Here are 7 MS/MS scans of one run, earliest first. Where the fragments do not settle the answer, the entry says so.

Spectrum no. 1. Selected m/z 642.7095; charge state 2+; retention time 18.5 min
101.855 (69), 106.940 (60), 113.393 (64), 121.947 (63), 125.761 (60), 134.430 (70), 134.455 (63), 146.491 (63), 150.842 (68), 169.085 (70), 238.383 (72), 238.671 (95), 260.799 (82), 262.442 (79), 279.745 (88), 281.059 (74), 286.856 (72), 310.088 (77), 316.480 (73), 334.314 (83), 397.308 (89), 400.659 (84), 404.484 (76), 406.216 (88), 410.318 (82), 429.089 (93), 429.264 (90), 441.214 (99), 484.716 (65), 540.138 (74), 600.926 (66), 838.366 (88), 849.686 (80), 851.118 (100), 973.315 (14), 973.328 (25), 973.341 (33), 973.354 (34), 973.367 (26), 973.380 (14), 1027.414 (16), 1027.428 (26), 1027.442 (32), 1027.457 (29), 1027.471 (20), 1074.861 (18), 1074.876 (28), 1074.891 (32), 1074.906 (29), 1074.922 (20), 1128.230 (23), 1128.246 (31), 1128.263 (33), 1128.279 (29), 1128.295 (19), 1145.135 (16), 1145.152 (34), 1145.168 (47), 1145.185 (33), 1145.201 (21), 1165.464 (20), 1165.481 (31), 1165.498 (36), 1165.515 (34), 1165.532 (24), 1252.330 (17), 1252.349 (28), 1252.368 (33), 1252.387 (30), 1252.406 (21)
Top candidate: none found

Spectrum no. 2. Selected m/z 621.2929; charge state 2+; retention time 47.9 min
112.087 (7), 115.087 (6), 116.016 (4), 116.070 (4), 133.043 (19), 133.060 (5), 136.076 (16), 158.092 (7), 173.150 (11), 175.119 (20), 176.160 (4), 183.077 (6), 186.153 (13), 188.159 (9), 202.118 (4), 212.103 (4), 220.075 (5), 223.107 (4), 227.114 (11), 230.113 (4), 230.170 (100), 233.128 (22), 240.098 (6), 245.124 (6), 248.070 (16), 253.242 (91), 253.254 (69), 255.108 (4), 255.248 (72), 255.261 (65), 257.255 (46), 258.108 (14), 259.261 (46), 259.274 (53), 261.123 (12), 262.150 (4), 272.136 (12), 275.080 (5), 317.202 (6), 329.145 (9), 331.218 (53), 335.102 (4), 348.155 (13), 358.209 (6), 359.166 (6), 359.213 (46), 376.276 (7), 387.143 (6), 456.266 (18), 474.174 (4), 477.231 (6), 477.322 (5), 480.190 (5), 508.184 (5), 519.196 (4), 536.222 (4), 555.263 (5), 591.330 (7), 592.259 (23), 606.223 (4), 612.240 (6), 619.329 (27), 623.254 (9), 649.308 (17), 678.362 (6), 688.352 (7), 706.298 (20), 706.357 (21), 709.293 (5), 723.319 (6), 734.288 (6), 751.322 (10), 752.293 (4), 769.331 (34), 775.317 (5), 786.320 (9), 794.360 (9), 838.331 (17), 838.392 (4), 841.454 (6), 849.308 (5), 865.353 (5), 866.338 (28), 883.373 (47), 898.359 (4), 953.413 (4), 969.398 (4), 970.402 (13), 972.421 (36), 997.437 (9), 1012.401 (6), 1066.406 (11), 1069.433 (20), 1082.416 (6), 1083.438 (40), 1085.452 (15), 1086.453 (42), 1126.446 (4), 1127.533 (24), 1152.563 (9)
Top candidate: [TMT6plex]-EPYSC[Carbamidomethyl]SRN
Estimated probability: 99%
Peak annotations:
ion	m/z
R-NH3 immonium	112.09
C(cam) immonium	133.04
y1	133.06
Y immonium	136.08
intact tag	230.17
y2-NH3	272.14
a1	331.22
SC[Carbamidomethyl]S internal	335.10
PYS internal	348.16
y3-NH3	359.17
b1	359.21
b2	456.27
PYSC[Carbamidomethyl] internal	508.18
y4-NH3	519.20
y4	536.22
b7++	555.26
a3	591.33
y5-NH3	606.22
b3	619.33
y5	623.25
a4	678.36
b4-H2O	688.35
b4	706.36
PYSC[Carbamidomethyl]SR internal	751.32
y6	786.32
y7-H2O	865.35
y7-NH3	866.34
y7	883.37
b6	953.41

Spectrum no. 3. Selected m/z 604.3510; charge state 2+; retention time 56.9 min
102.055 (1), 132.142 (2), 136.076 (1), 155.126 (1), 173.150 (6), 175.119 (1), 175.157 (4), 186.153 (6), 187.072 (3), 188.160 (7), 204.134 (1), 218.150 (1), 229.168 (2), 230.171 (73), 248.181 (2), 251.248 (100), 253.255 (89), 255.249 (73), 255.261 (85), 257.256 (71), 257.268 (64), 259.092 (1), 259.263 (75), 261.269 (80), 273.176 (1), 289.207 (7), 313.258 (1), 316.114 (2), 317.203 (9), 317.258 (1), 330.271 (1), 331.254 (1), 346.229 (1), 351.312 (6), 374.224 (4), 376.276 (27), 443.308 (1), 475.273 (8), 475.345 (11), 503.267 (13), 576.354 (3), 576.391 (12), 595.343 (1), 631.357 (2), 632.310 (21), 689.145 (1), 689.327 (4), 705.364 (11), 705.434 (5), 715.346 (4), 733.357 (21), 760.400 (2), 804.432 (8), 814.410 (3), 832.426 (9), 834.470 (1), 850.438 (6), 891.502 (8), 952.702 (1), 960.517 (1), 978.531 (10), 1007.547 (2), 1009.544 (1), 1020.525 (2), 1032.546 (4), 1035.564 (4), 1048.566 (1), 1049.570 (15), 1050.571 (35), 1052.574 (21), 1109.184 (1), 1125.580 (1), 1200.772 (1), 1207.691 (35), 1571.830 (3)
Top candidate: [TMT6plex]-SGEETVK[TMT6plex]
Estimated probability: 99%
Peak annotations:
ion	m/z
E immonium	102.06
intact tag	230.17
a1	289.21
b1	317.20
a2	346.23
b2	374.22
y1	376.28
a3	475.27
y2	475.35
b3	503.27
y3	576.39
prec-H2O++	595.34
b4	632.31
a5	705.36
y4	705.43
b5-H2O	715.35
b5	733.36
a6	804.43
b6-H2O	814.41
b6	832.43
y5	834.47
y6	891.50
prec	1207.69

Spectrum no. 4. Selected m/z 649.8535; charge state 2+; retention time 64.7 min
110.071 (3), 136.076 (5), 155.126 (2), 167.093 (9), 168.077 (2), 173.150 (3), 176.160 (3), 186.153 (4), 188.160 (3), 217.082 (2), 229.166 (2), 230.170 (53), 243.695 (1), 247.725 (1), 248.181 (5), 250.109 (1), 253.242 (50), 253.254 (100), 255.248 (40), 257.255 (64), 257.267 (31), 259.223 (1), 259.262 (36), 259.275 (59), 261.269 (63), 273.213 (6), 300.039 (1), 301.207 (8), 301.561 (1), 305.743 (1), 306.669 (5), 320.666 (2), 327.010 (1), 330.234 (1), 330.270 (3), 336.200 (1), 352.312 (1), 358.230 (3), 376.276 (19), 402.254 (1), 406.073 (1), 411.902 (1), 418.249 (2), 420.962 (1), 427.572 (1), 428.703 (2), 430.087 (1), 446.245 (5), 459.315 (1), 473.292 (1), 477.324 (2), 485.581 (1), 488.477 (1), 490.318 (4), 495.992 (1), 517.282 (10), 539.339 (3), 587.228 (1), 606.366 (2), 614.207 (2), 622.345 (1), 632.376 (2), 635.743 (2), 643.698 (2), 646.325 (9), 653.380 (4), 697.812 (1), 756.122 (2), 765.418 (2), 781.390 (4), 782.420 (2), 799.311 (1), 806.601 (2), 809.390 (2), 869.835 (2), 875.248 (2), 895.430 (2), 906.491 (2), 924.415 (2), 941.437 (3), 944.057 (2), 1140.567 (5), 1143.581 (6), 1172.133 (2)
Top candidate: [TMT6plex]-ATDEYNK[TMT6plex]
Estimated probability: 90%
Peak annotations:
ion	m/z
Y immonium	136.08
intact tag	230.17
a1	273.21
b1	301.21
y1	376.28
b2	402.25
y2-NH3	473.29
y2	490.32
b3	517.28
b4	646.33
y3	653.38
a5	781.39
y4	782.42
b5	809.39

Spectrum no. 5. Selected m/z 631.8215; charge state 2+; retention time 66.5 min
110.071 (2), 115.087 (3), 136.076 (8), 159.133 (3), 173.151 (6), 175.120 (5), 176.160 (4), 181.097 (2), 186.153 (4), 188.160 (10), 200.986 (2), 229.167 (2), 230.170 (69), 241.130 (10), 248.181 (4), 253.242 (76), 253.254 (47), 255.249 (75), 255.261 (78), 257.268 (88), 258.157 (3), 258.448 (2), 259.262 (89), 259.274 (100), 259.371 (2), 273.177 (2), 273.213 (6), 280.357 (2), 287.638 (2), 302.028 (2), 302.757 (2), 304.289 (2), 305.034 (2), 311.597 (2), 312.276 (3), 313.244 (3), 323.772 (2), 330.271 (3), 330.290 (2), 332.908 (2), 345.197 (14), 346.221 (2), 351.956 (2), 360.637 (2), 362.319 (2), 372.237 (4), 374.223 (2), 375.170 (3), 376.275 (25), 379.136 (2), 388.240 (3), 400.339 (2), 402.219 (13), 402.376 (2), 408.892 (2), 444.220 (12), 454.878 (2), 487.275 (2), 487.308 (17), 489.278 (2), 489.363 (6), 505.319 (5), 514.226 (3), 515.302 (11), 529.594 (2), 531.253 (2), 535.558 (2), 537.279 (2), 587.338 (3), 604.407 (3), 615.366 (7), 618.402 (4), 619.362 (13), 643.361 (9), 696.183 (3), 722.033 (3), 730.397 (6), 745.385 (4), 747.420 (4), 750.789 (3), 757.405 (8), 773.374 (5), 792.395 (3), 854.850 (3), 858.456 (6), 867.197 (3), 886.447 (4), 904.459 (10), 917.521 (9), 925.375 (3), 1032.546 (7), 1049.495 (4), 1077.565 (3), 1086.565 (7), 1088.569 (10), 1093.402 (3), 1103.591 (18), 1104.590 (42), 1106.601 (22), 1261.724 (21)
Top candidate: no reliable match

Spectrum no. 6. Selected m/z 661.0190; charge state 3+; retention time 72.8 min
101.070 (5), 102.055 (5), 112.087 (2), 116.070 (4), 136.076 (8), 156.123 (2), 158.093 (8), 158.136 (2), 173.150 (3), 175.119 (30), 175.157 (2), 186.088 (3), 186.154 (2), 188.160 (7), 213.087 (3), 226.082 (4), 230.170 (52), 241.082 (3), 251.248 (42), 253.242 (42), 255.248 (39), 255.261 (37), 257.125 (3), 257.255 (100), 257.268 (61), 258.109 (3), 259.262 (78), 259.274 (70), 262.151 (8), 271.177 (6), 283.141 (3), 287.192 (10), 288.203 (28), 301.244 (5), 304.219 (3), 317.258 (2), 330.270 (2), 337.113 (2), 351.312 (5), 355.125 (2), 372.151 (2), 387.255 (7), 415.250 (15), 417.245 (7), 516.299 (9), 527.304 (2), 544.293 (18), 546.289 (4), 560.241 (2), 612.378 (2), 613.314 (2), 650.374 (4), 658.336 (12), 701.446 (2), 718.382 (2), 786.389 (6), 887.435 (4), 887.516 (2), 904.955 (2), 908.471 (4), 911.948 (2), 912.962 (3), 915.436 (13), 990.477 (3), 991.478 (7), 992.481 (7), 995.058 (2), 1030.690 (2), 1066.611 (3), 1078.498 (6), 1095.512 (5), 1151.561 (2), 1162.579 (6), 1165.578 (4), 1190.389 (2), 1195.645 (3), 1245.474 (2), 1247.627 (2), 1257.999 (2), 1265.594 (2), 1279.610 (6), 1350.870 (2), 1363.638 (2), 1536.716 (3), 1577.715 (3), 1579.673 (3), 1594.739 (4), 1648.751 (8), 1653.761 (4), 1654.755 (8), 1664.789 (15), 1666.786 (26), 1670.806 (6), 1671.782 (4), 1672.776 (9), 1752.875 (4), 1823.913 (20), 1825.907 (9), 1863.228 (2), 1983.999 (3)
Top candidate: [TMT6plex]-GQENQEYK[TMT6plex]EELR
Estimated probability: 99%
Peak annotations:
ion	m/z
Q immonium	101.07
E immonium	102.06
R-NH3 immonium	112.09
Y immonium	136.08
y1-NH3	158.09
y1	175.12
intact tag	230.17
y2-NH3	271.18
b1	287.19
y2	288.20
a2	387.26
b2	415.25
y3	417.25
a3	516.30
b3	544.29
y4	546.29
b4	658.34
b8++	718.38
b5	786.39
b6	915.44
y6	1066.61
b7	1078.50
y7	1195.65

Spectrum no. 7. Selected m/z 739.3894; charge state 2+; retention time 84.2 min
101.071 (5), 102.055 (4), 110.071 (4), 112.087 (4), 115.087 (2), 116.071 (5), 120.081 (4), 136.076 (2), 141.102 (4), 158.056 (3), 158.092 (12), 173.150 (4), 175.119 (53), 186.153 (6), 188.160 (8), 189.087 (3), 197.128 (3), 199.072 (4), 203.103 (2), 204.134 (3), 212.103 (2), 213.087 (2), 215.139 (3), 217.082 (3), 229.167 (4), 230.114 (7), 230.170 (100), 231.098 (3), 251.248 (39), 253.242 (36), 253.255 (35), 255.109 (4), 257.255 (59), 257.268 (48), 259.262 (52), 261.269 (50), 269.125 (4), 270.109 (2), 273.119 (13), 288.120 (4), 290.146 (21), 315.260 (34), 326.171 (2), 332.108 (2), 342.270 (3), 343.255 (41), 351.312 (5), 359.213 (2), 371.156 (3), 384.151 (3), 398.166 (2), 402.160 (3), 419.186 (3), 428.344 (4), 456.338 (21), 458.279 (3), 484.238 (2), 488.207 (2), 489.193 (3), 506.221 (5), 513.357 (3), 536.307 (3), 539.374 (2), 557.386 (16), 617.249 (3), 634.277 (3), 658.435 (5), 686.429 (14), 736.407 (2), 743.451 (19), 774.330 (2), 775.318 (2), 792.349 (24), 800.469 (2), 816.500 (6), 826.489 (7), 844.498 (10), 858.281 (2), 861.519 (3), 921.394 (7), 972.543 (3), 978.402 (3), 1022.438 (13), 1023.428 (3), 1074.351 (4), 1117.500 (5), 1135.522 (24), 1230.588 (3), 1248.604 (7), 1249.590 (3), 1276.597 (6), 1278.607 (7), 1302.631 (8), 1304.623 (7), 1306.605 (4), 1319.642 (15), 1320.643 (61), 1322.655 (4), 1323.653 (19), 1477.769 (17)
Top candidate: [TMT6plex]-LLTEGTQSEDR
Estimated probability: 99%
Peak annotations:
ion	m/z
Q immonium	101.07
E immonium	102.06
R-NH3 immonium	112.09
y1-NH3	158.09
y1	175.12
intact tag	230.17
TEG-H2O internal	270.11
y2-NH3	273.12
TEG internal	288.12
y2	290.15
a1	315.26
SED internal	332.11
b1	343.26
y3-NH3	402.16
y3	419.19
a2	428.34
b2	456.34
y4-H2O	488.21
y4-NH3	489.19
y4	506.22
b3-H2O	539.37
b3	557.39
y5-NH3	617.25
y5	634.28
a4	658.44
b4	686.43
b5	743.45
y7-H2O	774.33
y7-NH3	775.32
y7	792.35
a6	816.50
b6-H2O	826.49
b6	844.50
y8	921.39
y9	1022.44
y10	1135.52
prec	1477.77

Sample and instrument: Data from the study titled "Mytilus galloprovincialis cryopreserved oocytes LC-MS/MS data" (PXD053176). Species: Mytilus galloprovincialis. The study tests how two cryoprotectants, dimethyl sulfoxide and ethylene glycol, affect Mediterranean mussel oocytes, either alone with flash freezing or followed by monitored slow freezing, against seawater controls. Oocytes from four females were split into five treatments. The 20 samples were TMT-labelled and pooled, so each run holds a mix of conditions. Sample details: material: oocytes; multiplexed conditions: seawater control, DMSO 1.5 M, ethylene glycol 1.5 M, each cryoprotectant with flash freezing or monitored slow freezing; fraction: 2. Cleaved with trypsin. Measurements were performed with LTQ Orbitrap Elite as the instrument.